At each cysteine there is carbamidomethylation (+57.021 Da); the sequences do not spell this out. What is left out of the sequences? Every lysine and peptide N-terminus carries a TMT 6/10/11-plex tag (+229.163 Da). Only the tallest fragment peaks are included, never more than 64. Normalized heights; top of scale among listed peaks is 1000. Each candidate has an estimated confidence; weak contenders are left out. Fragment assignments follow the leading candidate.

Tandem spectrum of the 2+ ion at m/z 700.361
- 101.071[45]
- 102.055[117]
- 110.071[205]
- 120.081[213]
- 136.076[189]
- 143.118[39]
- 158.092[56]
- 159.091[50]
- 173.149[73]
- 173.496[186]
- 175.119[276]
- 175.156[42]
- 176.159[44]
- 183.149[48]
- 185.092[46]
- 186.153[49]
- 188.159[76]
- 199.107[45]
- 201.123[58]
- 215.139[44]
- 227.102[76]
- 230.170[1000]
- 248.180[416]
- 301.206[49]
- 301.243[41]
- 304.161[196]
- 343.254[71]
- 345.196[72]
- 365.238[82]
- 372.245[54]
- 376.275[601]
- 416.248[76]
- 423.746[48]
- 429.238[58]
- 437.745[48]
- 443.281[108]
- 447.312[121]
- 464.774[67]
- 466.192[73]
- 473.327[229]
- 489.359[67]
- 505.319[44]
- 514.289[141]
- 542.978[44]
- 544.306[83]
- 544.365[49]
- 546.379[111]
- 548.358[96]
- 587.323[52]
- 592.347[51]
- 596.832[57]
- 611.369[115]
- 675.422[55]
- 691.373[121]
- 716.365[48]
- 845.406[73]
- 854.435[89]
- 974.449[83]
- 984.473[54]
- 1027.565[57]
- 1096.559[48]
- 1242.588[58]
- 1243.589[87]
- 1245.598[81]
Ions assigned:
175.119,y1 +R
304.161,y2 +E
984.473,y7
416.248,b1 +W
544.306,b2 +Q
691.373,b3 +F
854.435,b4 +Y
1096.559,b6 +LE
158.092,y1-17
101.071,Q immonium
102.055,E immonium
120.081,F immonium
136.076,Y immonium
159.091,W immonium
230.170,cleaved tag
ID: WQFYLEER
P(correct): 0.99
Close rivals: none found
Calculated mass: 1398.7135 Da
Bonds covered: 6 of 7
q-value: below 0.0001
Source protein: Inactive ADP-ribosyltransferase ARH2 (ADPRHL1, A0A4X1U197)
Measured neutral mass: 1398.707 Da
Residues whose order the peaks leave open: L5-E6

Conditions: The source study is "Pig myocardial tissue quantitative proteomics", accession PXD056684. Sampled organism(s): Sus scrofa domesticus. Recorded for this sample: strain: Large White; material: myocardial tissue. Protease: trypsin. Data were collected with HCD fragmentation on Orbitrap Fusion.